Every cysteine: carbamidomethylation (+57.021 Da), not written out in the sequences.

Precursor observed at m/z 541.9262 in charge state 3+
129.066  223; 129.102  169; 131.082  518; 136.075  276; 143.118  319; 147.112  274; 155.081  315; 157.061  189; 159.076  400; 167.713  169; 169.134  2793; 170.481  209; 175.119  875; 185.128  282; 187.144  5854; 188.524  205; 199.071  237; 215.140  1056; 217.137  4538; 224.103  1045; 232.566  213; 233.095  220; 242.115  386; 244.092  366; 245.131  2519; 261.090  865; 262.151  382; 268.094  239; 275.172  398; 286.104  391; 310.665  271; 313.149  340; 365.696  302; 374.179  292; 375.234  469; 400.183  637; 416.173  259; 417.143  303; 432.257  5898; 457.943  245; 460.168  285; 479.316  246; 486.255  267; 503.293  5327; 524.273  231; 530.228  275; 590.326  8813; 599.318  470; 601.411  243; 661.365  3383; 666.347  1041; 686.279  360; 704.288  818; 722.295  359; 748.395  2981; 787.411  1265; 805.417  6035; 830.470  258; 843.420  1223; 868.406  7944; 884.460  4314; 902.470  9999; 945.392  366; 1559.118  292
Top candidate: IMESSSSPGSASAGLSR (very high)
PTMs: none; Chemical formula: C64H110N20O27S; Monoisotopic mass: 1622.7570 Da; Matched intensity: 70%; Neutral mass: 1622.757 Da; Order not shown by the fragments: I1-M2
Ions assigned:
129.066  223 [internal AG]; 129.102  169 [unknown]; 131.082  518 [internal SA-28]; 136.075  276 [unknown]; 143.118  319 [unknown]; 147.112  274 [unknown]; 155.081  315 [internal PG]; 157.061  189 [unknown]; 159.076  400 [internal SA]; 167.713  169 [unknown]; 169.134  2793 [unknown]; 170.481  209 [unknown]; 175.119  875 [y1]; 185.128  282 [unknown]; 187.144  5854 [unknown]; 188.524  205 [unknown]; 199.071  237 [unknown]; 215.140  1056 [unknown]; 217.137  4538 [a2]; 224.103  1045 [internal SPG-18]; 232.566  213 [unknown]; 233.095  220 [internal ME-28]; 242.115  386 [internal SPG]; 244.092  366 [unknown]; 245.131  2519 [b2]; 261.090  865 [internal ME]; 262.151  382 [y2]; 268.094  239 [unknown]; 275.172  398 [unknown]; 286.104  391 [unknown]; 310.665  271 [unknown]; 313.149  340 [internal PGSA]; 365.696  302 [y8-18(2+)]; 374.179  292 [b3]; 375.234  469 [y3]; 400.183  637 [internal PGSAS]; 416.173  259 [unknown]; 417.143  303 [unknown]; 432.257  5898 [y4]; 457.943  245 [unknown]; 460.168  285 [unknown]; 479.316  246 [unknown]; 486.255  267 [unknown]; 503.293  5327 [y5]; 524.273  231 [unknown]; 530.228  275 [b5-18]; 590.326  8813 [y6]; 599.318  470 [unknown]; 601.411  243 [unknown]; 661.365  3383 [y7]; 666.347  1041 [unknown]; 686.279  360 [unknown]; 704.288  818 [b7-18]; 722.295  359 [unknown]; 748.395  2981 [y8]; 787.411  1265 [y9-18]; 805.417  6035 [y9]; 830.470  258 [unknown]; 843.420  1223 [unknown]; 868.406  7944 [unknown]; 884.460  4314 [y10-18]; 902.470  9999 [y10]; 945.392  366 [b10-18]; 1559.118  292 [unknown]

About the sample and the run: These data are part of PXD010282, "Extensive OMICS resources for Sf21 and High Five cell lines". Species in the dataset: Spodoptera frugiperda and Trichoplusia ni. The digestion used trypsin. Note that fragments of known charge are reported as if singly charged.